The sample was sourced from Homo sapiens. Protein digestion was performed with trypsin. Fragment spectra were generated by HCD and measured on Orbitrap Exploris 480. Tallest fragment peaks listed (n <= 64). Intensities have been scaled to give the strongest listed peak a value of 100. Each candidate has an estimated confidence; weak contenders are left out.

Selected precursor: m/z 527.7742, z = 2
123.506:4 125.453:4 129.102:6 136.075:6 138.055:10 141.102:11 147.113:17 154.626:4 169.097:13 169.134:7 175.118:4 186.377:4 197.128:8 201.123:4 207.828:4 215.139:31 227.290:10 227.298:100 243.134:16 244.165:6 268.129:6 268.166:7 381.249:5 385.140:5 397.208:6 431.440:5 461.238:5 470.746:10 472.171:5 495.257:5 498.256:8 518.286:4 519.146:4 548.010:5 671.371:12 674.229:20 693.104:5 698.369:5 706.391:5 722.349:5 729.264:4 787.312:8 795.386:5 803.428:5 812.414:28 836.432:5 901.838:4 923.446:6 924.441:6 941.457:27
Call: IENSLTYSK (high)
Modified residues: none; Chemical formula: C46H75N11O17; Precursor error: -0.4 ppm; Share of listed intensity explained: 34%; Backbone bonds with an ion: 6 of 8; Protein match: ELMO domain-containing protein 2 (ELMOD2, Q8IZ81); Protein's organism: Homo sapiens; Measured neutral mass: 1053.534 Da; Residues whose order the peaks leave open: S4-L5, Y7-S8
Fragment annotation: [(147.11, "y1"), (397.21, "y3"), (498.26, "y4"), (698.37, "y6"), (812.41, "y7"), (941.46, "y8"), (243.13, "b2"), (129.10, "y1-H2O"), (795.39, "y7-NH3"), (923.45, "y8-H2O"), (215.14, "a2"), (136.08, "immonium Y"), (924.44, "y8-H2O 13C")]